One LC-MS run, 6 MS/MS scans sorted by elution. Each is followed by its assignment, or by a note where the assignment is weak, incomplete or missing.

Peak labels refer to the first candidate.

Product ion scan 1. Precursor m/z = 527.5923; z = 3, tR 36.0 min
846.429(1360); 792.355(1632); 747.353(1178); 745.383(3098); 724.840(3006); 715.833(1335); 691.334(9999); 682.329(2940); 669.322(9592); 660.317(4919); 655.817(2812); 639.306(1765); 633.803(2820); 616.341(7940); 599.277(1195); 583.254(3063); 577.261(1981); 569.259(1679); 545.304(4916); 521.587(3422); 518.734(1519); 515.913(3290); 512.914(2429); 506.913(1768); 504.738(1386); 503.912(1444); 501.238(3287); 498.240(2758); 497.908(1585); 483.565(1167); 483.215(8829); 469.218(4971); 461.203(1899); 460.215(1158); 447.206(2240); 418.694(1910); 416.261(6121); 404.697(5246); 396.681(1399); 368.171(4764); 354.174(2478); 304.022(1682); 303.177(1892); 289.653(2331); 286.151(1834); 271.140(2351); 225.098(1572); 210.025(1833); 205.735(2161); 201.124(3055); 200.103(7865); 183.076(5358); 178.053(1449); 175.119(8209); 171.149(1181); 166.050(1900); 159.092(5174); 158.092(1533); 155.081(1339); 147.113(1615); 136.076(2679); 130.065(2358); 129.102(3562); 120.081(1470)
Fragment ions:
  158.092 y1-NH3
  175.119 y1
  183.076 b2-NH3
  200.103 b2
  271.140 b3
  286.151 y2-NH3
  303.177 y2
  416.261 y3
  503.912 y13^3
  521.587 precursor-H2O^3
  545.304 y4
  599.277 y10^2
  616.341 y5
  655.817 y11^2
  682.329 y12-H2O^2
  691.334 y12^2
  745.383 y6
  846.429 y7
Best candidate: AQALAIETEAELQR and a calcium ion in place of two protons (+37.947 Da), position not fixed by the fragments, highly likely, 90%
Precursor neutral mass: 1579.755 Da

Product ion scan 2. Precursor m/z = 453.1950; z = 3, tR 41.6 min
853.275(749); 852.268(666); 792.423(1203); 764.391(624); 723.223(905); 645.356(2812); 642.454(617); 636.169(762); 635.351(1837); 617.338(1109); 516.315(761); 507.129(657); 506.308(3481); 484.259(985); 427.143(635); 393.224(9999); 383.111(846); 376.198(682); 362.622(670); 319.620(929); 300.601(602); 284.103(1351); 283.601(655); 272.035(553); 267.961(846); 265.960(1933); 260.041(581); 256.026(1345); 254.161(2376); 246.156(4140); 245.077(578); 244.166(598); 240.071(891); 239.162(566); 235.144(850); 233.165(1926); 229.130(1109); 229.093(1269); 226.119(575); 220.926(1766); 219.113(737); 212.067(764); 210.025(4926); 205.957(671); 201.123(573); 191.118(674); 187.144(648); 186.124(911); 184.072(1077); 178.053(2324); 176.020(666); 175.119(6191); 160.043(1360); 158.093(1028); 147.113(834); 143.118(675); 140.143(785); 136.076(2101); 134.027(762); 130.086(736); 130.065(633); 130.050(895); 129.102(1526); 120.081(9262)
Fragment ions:
  120.081 imm F
  158.093 y1-NH3
  175.119 y1
  191.118 int(FA-CO)
  212.067 b2-NH3
  219.113 int(FA)
  229.093 b2
  229.130 y2-NH3
  246.156 y2
  376.198 y3-NH3
  393.224 y3
  506.308 y4
  617.338 y5-H2O
  635.351 y5
  723.223 b7
  852.268 b8
Best candidate: NNLAGAEELFAR and an iron(III) ion in place of three protons (+52.911 Da), position not fixed by the fragments, highly likely, 90%
Precursor neutral mass: 1356.563 Da

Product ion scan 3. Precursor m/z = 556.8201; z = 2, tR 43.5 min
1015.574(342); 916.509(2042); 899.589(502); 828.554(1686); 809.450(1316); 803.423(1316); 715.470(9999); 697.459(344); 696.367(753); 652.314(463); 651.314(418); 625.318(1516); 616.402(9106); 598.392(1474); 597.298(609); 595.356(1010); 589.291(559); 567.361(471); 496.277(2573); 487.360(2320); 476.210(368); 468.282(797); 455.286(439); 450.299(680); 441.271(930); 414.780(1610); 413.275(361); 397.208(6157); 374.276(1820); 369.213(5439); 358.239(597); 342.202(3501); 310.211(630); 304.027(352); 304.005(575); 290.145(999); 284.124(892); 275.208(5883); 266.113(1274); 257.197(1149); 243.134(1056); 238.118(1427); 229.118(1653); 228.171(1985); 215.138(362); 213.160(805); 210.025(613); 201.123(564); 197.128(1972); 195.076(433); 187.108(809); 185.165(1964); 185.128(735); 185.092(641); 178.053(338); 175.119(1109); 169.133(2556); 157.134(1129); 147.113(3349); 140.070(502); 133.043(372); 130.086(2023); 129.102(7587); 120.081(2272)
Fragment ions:
  169.133 a2
  175.119 y1
  197.128 b2
  290.145 y2
  310.211 b3
  476.210 y4
  589.291 y5
  803.423 y7
  916.509 y8
  1015.574 y9
Best candidate: PVLTLLADDR, highly likely, 85%; else anything else, less likely, 15%
Monoisotopic mass: 1111.6237 Da | Precursor neutral mass: 1111.626 Da

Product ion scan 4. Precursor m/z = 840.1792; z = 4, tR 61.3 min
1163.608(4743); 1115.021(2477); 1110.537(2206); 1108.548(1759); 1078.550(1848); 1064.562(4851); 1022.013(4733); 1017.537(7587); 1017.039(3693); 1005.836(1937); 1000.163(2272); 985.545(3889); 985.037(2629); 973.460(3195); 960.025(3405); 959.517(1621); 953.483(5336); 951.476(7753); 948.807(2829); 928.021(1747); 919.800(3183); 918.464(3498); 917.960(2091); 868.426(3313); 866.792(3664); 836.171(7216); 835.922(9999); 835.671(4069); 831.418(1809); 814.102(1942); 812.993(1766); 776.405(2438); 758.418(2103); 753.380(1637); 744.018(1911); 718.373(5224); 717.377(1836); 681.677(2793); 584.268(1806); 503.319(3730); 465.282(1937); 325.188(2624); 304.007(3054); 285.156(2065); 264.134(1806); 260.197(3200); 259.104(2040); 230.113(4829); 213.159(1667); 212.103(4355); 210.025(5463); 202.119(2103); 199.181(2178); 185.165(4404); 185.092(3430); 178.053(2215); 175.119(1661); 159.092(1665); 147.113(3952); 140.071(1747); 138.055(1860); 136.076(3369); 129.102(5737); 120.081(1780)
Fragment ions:
  120.081 imm F
  129.102 y1-H2O
  147.113 y1
  185.165 int(VL-CO)
  202.119 a2
  212.103 b2-H2O
  213.159 int(VL)
  230.113 b2
  259.104 int(GNS)
  260.197 y2
  285.156 int(IGN)
  325.188 b3-H2O
  503.319 y5
  584.268 b6-NH3
  681.677 y19^3
  718.373 y13^2
  753.380 b15-H2O^2
  835.671 precursor-H2O^4
  835.922 precursor-NH3^4
  836.171 precursor-NH3^4 isotope
  868.426 y16^2
  917.960 y17^2
  918.464 y17^2 isotope
  919.800 y26^3
  948.807 y27^3
  951.476 y9
  953.483 y18^2
  1005.836 y29^3
  1022.013 y19^2
  1064.562 y10
  1078.550 y20^2
  1163.608 y22^2
Best candidate: QTIGNSC[Carbamidomethyl]GTIGLIHAVANN[Deamidated]QDKLGFEDGSVLK, more likely than not, 65%; else QTIGNSC[Carbamidomethyl]GTIGLIHAVAN[Deamidated]NQDKLGFEDGSVLK, less likely, 30%
The peaks do not settle the modification site.
Precursor neutral mass: 3356.688 Da

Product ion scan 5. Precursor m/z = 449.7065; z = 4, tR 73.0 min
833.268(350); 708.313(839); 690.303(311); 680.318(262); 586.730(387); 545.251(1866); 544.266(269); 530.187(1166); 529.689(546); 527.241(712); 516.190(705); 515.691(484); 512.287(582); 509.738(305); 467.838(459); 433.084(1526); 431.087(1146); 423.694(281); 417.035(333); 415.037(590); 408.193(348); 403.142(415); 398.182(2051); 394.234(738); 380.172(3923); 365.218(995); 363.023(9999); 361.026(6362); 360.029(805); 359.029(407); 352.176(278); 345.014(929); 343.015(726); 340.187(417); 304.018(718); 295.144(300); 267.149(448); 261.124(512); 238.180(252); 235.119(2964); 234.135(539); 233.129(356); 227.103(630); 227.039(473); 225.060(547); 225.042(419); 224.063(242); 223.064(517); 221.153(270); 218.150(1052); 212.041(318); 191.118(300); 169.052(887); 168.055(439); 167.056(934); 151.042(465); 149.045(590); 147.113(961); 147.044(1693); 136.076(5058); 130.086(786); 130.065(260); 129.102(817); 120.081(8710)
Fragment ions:
  120.081 imm F
  129.102 y1-H2O
  130.086 y1-NH3
  136.076 imm Y
  147.113 y1
  218.150 y2
  233.129 int(PY-CO)
  235.119 b2
  261.124 int(PY)
  267.149 int(FF-CO)
  295.144 int(FF)
  365.218 y3
  380.172 b3-H2O
  398.182 b3
  408.193 int(PYF)
  512.287 y4
  527.241 b4-H2O
  545.251 b4
  680.318 a5
  690.303 b5-H2O
  708.313 b5
Best candidate: HPYFYAPELLFFAK with an iron(III) ion in place of three protons (+52.911 Da); the site is not settled, highly likely, 90%
Precursor neutral mass: 1794.797 Da

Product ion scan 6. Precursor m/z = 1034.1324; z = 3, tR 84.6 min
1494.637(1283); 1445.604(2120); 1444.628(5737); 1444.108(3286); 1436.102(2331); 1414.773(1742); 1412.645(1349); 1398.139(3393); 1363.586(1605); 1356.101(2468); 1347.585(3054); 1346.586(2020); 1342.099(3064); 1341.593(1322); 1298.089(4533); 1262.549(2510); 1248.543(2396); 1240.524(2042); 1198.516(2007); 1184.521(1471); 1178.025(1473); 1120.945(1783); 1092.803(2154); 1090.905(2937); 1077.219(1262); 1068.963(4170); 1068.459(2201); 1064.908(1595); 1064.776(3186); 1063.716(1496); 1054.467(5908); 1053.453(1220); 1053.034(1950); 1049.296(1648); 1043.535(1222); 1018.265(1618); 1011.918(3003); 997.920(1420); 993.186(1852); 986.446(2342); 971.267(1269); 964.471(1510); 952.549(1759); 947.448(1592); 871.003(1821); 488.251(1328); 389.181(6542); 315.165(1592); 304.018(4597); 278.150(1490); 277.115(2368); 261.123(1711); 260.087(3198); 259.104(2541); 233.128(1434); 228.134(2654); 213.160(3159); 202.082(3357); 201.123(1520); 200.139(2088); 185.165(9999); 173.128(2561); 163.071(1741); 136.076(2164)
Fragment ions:
  1184.521 y21^2
  1347.585 y24-NH3^2
  1356.101 y24^2
  1412.645 y25^2
Best candidate: C[Carbamidomethyl]NIDIDEC[Carbamidomethyl]ASNPC[Carbamidomethyl]RKGATC[Carbamidomethyl]INGVNGFR isolated at M+2, less likely, 20%; else VKFSC[Carbamidomethyl]MAWTHDGKGM[Oxidation]FYNSYPQQDGK isolated at M+2, less likely, 15%; else VKFSC[Carbamidomethyl]M[Oxidation]AWTHDGKGMFYNSYPQQDGK isolated at M+2, less likely, 5%; else anything else, about even, 60%
Precursor neutral mass: 3099.375 Da (M+2 peak)

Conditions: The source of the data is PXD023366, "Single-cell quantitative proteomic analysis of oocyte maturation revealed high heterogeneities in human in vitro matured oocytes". Source organism: Homo sapiens. Sample conditions: material: oocyte (single cell); time: metaphase II; treatment: in vitro maturation. The proteins were cleaved with trypsin. Instrument and fragmentation method: Q Exactive HF, HCD.